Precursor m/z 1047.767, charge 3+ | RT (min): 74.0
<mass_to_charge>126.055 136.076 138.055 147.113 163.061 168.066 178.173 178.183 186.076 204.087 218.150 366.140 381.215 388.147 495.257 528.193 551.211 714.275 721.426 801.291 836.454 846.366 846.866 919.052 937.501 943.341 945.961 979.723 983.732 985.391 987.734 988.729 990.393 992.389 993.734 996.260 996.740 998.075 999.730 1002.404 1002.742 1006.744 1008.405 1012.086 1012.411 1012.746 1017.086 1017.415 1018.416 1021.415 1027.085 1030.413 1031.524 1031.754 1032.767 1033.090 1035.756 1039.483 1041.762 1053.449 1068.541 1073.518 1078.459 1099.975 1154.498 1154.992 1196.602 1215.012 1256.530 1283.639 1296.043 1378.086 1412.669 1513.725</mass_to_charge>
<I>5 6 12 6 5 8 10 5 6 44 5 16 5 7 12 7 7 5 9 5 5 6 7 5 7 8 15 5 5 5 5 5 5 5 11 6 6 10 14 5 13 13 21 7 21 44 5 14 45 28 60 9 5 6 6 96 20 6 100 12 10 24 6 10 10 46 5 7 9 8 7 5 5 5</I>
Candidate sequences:
- GTNDYYNDPNGNHLTESQMTDLINYAK with an iron(III) ion in place of three protons (+52.911 Da); the site is not settled - 0.90
Observed mass: 3140.279 Da
Ions assigned:
ion	m/z
precursor-H2O+++	1041.762
y19++	1073.518
y4	495.257
y9	1068.541
y6	721.426
y11	1283.639
b4	388.147
b5	551.211
y8	937.501
y22++	1296.043
b8	996.260
y1	147.113
imm Y	136.076
y2	218.150
y3	381.215
y7	836.454
y13	1513.725
y12	1412.669
y10	1196.602
b6	714.275

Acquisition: Protein digestion was performed with trypsin. Spectra from Orbitrap Fusion Lumos, fragmentation method HCD.